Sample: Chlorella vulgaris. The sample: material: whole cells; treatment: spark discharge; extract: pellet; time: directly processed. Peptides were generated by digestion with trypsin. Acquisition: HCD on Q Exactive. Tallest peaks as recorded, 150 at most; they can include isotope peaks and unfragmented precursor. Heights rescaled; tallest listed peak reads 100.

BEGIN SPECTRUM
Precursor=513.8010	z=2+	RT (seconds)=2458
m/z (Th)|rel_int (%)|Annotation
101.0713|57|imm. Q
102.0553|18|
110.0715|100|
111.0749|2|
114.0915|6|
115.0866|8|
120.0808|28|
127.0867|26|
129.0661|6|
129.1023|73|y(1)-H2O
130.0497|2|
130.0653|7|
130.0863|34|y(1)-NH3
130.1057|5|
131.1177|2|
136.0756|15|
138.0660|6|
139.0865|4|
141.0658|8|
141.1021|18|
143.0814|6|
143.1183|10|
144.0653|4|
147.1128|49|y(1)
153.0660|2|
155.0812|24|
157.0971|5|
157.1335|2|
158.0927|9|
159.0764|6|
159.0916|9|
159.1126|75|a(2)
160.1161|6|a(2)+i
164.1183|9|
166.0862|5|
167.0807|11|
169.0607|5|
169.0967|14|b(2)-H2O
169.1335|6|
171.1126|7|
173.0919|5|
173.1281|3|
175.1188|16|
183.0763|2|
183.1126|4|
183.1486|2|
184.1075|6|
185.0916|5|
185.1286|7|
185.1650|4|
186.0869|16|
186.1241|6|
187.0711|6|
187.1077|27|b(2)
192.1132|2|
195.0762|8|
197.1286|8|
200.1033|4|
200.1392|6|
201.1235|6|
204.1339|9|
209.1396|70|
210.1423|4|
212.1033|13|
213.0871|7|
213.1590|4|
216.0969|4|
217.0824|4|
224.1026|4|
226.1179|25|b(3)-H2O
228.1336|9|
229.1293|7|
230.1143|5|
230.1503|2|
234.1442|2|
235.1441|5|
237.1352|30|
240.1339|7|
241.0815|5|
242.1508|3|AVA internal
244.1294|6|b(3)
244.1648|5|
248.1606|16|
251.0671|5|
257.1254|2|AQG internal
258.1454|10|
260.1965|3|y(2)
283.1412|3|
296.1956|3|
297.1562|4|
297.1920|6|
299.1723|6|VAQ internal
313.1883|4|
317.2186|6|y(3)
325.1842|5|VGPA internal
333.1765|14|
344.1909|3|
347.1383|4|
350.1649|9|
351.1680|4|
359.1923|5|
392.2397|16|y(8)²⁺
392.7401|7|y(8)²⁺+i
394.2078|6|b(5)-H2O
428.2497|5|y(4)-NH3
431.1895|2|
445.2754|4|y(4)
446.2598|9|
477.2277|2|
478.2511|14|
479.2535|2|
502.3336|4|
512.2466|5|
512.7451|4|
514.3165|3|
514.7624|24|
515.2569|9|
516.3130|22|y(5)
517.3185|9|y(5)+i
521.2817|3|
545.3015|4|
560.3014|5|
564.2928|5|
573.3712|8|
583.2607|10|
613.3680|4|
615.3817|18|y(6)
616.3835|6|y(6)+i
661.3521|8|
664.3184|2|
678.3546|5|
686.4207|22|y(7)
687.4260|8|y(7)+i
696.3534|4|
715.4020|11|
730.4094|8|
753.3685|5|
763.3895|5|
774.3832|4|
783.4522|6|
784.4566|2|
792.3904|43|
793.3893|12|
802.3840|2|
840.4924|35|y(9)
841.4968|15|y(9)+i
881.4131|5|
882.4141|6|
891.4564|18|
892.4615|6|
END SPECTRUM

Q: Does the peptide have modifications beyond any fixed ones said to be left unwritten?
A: Modifications to report: none.

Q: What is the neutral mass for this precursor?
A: 1025.587 Da, the result of (m/z minus 1.00728) times 2.

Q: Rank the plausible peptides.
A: {"SVGPAVAQGIK": 0.99}
Likely interfering peptide: HVMTNLGEK/2 at m/z 514.76, with b(2) 237.1352, y(3) 333.1765, y(4) 446.2598, y(5) 560.3014, y(6) 661.3521, b(6) 696.3534, b(7) 753.3685, y(7) 792.3904, b(8) 882.4141, y(8) 891.4564